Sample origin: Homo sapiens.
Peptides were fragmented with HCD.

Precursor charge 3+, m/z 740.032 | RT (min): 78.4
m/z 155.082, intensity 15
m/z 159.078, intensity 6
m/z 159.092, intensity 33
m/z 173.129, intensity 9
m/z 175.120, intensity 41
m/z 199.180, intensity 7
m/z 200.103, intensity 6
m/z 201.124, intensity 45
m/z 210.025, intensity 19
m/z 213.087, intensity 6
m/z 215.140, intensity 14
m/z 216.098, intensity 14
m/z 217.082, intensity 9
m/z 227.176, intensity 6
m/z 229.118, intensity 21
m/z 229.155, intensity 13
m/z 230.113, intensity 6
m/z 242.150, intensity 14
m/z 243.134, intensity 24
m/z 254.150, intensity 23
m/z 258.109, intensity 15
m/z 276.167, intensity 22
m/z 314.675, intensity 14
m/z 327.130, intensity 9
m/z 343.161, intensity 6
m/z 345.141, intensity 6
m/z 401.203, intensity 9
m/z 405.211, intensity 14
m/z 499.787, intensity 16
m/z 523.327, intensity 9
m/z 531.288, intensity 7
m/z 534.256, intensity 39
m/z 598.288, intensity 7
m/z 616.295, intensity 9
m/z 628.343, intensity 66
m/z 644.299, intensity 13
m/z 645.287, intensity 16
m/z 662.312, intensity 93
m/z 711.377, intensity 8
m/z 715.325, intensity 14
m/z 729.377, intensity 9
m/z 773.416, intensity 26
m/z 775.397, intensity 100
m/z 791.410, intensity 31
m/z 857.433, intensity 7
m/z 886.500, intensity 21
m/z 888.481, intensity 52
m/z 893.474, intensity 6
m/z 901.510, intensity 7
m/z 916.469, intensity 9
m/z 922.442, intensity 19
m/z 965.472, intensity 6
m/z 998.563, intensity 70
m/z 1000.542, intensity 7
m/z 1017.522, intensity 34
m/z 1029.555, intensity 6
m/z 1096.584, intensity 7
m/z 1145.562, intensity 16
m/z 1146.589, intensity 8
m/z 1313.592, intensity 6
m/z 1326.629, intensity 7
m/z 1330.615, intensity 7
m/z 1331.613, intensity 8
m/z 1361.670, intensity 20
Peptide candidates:
1. ASLESQLQDTQELLQEETR | 99%
Modified residues: none | Explained intensity: 59%
Annotation: [(159.078, "b2"), (173.129, "internal SL-CO"), (175.120, "y1"), (199.180, "internal LL-CO"), (201.124, "internal SL"), (215.140, "internal LE-CO"), (216.098, "internal SQ"), (217.082, "internal ES"), (227.176, "internal LL"), (230.113, "internal TQ"), (242.150, "internal QL"), (243.134, "internal LE"), (254.150, "b3-H2O"), (258.109, "internal QE"), (276.167, "y2"), (327.130, "internal ESQ-H2O"), (345.141, "internal ESQ"), (401.203, "b4"), (405.211, "y3"), (534.256, "y4"), (598.288, "b6-H2O"), (616.295, "b6"), (644.299, "y5-H2O"), (645.287, "y5-NH3"), (662.312, "y5"), (711.377, "b7-H2O"), (729.377, "b7"), (775.397, "y6"), (857.433, "b8"), (888.481, "y7"), (1017.522, "y8"), (1313.592, "b12-NH3"), (1330.615, "b12"), (1331.613, "b12 M+1"), (1361.670, "y11")]